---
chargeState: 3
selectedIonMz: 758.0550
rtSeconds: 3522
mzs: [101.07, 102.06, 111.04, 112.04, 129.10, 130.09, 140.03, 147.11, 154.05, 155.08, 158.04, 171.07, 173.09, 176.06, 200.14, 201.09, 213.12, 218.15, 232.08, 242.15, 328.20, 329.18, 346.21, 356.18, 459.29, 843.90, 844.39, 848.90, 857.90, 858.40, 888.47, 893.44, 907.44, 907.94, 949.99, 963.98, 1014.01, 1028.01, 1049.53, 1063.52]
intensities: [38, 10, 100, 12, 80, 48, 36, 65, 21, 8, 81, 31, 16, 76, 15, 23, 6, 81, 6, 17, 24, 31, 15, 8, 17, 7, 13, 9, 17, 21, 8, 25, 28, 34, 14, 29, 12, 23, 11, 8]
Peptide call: AEAESRAEAARIEGEGSVLQAK
ID confidence: 0.90
Mass error: -1.0 ppm; Precursor neutral mass: 2271.143 Da; Stretches of unproven order: A1-E2, A3-E8, A9-E13, G14-S17
Fragment annotation:
101.07  Q immonium
102.06  E immonium
129.10  y1-18
130.09  y1-17
147.11  y1
173.09  a2
200.14  y2-18
201.09  b2
218.15  y2
328.20  y3-18
329.18  y3-17
346.21  y3
459.29  y4
844.39  b8
848.90  b17-18(2+)
857.90  b17(2+)
858.40  b17(2+)+i
888.47  y9
907.44  b18(2+)
907.94  b18(2+)+i
963.98  b19(2+)
1028.01  b20(2+)
1063.52  b21(2+)

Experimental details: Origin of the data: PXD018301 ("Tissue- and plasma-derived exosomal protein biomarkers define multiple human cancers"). Species in the dataset: Homo sapiens and Mus musculus. The study profiles the proteome of exosomes and exomeres from cancer cell lines, tissue explants, plasma and other bodily fluids to find pan-exosome markers and cancer-specific exosomal protein biomarkers. Recorded for this sample: strain: Pan02 (pancreatic cancer cell line); material: exosomes from cell culture supernatant; extract: sequential ultracentrifugation, tryptic digest. Enzyme: trypsin. Fragmented by HCD.